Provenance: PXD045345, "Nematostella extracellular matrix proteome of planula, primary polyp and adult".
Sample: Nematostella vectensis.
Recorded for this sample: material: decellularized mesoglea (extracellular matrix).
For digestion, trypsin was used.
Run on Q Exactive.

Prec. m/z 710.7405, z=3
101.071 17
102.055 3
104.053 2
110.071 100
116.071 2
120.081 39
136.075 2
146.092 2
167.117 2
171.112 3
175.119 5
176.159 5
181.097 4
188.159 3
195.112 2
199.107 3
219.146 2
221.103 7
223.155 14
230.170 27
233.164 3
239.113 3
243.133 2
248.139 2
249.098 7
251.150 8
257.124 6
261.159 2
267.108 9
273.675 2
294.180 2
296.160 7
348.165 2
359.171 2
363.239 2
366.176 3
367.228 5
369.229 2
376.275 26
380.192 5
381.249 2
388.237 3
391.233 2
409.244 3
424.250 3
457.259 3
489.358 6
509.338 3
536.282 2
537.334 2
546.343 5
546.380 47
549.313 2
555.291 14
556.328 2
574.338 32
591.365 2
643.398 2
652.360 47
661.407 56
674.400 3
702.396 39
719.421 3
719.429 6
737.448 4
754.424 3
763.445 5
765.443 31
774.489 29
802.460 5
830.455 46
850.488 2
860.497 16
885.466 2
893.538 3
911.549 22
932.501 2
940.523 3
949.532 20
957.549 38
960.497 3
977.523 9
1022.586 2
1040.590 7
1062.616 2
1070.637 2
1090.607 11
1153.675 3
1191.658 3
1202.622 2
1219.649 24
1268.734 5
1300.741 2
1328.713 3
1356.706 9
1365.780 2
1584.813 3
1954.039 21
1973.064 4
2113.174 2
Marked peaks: 376.275 is y_1, 489.358 is y_2, 546.380 is y_3, 661.407 is y_4, 774.489 is y_5, 911.549 is y_6, 1040.590 is y_7, 1153.675 is y_8, 1300.741 is y_9, 388.237 is b_2, 574.338 is b_4, 702.396 is b_5, 830.455 is b_6, 977.523 is b_7, 1090.607 is b_8, 1219.649 is b_9, 1356.706 is b_10, 1584.813 is b_12, 643.398 is y_4-H2O, 893.538 is y_6-H2O, 1022.586 is y_7-H2O, 457.259 is b_3-H2O, 556.328 is b_4-H2O, 960.497 is b_7-NH3, 1202.622 is b_9-NH3, 546.343 is a_4, 674.400 is a_5, 802.460 is a_6, 949.532 is a_7, 1062.616 is a_8, 1191.658 is a_9, 1328.713 is a_10, 171.112 is GL internal, 223.155 is HI-CO internal, 233.164 is FL-CO internal, 239.113 is EH-CO internal, 243.133 is LE internal, 249.098 is EH-H2O internal, 251.150 is HI internal, 257.124 is QQ internal, 261.159 is FL internal, 267.108 is EH internal, 366.176 is HID internal, 380.192 is LEH internal, 101.071 is imm Q, 102.055 is imm E, 110.071 is imm H, 120.081 is imm F, 230.170 is whole tag
Possible peptides:
- (tmt)-GTSVQQFLEHIDGLK(tmt) | 99%
Modifications: a TMT 6/10/11-plex tag on the N-terminus and a TMT 6/10/11-plex tag on K15; Precursor mass error: +5.2 ppm; Intensity explained: 70%; Cleavages seen: 12 of 14; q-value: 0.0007